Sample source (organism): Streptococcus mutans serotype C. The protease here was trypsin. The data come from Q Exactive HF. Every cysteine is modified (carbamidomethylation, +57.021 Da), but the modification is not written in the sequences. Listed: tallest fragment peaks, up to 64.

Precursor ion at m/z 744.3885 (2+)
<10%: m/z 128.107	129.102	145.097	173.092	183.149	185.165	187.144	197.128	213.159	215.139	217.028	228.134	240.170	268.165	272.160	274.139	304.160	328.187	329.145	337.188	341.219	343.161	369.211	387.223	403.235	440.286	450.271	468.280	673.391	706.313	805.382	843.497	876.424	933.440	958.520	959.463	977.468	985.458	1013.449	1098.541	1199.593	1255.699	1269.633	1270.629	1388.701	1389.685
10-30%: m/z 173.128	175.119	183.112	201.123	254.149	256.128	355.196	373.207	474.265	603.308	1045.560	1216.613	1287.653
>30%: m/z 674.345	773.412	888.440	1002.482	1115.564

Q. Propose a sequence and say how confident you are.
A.
1. VTATINDVAEAVER (almost certain, 99%)

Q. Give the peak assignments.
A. TA-CO internal = 145.10; TA internal = 173.09; a2 = 173.13; y1 = 175.12; b2-H2O = 183.11; TI-CO internal = 187.14; TI-H2O internal = 197.13; b2 = 201.12; TI internal = 215.14; IN internal = 228.13; b3-H2O = 254.15; TAT-H2O internal = 256.13; b3 = 272.16; TAT internal = 274.14; y2 = 304.16; NDV internal = 329.15; IND internal = 343.16; b4-H2O = 355.20; b4 = 373.21; TATI internal = 387.22; b5-H2O = 468.28; y4 = 474.27; y5 = 603.31; y6 = 674.35; y7 = 773.41; y8 = 888.44; y9-NH3 = 985.46; y9 = 1002.48; y10-NH3 = 1098.54; y10 = 1115.56; y11-NH3 = 1199.59; y11 = 1216.61; y12-H2O = 1269.63; y12-NH3 = 1270.63; y12 = 1287.65; y13 = 1388.70

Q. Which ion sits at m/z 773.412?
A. The m/z 773.412 peak is y7, meaning the last 7 residues (VAEAVER), charge 1+.

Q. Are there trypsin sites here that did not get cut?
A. Missed sites: 0.

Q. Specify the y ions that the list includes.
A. y1, y2, y4, y5, y6, y7, y8, y9, y10, y11, y12 and y13.